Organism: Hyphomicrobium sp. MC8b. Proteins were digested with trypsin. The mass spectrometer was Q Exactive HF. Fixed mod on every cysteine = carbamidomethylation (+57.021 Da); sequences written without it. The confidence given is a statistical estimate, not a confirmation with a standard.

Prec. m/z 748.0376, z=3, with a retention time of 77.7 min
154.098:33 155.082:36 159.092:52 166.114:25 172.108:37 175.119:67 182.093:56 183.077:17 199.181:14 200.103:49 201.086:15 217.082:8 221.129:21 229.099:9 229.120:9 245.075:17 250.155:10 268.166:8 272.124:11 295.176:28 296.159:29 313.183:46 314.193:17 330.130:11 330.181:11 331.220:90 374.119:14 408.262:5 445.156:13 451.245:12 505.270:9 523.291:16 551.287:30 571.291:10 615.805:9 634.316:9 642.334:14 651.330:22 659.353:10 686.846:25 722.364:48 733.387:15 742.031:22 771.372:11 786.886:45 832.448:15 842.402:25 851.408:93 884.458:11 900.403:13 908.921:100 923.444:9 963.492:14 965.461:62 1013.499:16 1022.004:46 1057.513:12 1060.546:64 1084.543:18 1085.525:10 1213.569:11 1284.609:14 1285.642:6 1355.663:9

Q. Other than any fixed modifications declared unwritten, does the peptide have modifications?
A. No, none.

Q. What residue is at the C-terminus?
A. Arginine, i.e. R.

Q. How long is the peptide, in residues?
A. 21 residues long.

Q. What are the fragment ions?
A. {"166.11": "y2^2+", "172.11": "a2", "175.12": "y1", "182.09": "b2-H2O", "183.08": "b2-NH3", "200.10": "b2", "201.09": "int EA", "217.08": "int DE-CO", "229.12": "int LD", "245.08": "int DE", "272.12": "int EAA", "295.18": "b3-H2O", "296.16": "b3-NH3", "314.19": "y2-NH3", "330.13": "int EEA", "330.18": "y6^2+", "331.22": "y2", "374.12": "int DEE", "408.26": "b4-H2O", "445.16": "int DEEA", "451.25": "y8^2+", "523.29": "b5-H2O", "551.29": "y10^2+", "571.29": "y5-NH3", "615.81": "y11^2+", "642.33": "y6-NH3", "651.33": "y12^2+", "659.35": "y6", "686.85": "y13^2+", "722.36": "y14^2+", "742.03": "precursor-H2O^3+", "771.37": "y7-NH3", "786.89": "y15^2+", "842.40": "y16-H2O^2+", "851.41": "y16^2+", "884.46": "y8-NH3", "900.40": "y17-NH3^2+", "908.92": "y17^2+", "923.44": "b9-H2O", "965.46": "y18^2+", "1013.50": "y9-NH3", "1022.00": "y19^2+", "1057.51": "y20^2+", "1084.54": "y10-NH3", "1284.61": "y12-NH3", "1355.66": "y13-NH3"}

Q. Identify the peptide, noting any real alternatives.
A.
  QALLDEEAAAEAELEAAADRR (0.99)

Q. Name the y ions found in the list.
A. y1, y2, y6, y8, y10, y11, y12, y13, y14, y15, y16, y17, y18, y19 and y20.